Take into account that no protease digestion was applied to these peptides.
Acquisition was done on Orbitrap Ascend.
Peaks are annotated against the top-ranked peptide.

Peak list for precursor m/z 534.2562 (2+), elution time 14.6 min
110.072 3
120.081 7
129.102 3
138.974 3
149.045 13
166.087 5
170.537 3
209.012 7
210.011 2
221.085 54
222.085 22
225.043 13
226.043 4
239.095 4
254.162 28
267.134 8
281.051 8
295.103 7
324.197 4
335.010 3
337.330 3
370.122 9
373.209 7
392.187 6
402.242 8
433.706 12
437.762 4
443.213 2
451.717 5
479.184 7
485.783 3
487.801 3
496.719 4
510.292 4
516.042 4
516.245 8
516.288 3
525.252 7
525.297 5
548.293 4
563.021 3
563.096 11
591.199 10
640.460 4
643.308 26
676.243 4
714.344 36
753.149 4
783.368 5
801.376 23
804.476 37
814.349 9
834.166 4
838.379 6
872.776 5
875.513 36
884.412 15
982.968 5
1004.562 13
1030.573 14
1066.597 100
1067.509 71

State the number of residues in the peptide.
Its length is 9 residues.

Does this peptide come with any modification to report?
No, none.

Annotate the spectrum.
y1 166.09
y2 267.13
y7 814.35
b2 254.16
b5 643.31
b6 714.34
b7 801.38
b8 2+ 451.72
b3-H2O 373.21
b7-H2O 783.37
b7-H2O 2+ 392.19
b8-H2O 884.41
precursor-H2O 2+ 525.25
precursor 1067.51
imm(H) 110.07
imm(F) 120.08

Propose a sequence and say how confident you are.
RPHHDASTF (confidence 99%)

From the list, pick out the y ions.
y1, y2 and y7.

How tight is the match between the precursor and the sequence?
The theoretical value, m/z 534.2545, yields a relative error of +3.2 ppm.

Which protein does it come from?
Procollagen-lysine,2-oxoglutarate 5-dioxygenase 2 (PLOD2, O00469), residues 664 to 672.

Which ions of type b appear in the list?
b2, b5, b6, b7 and b8.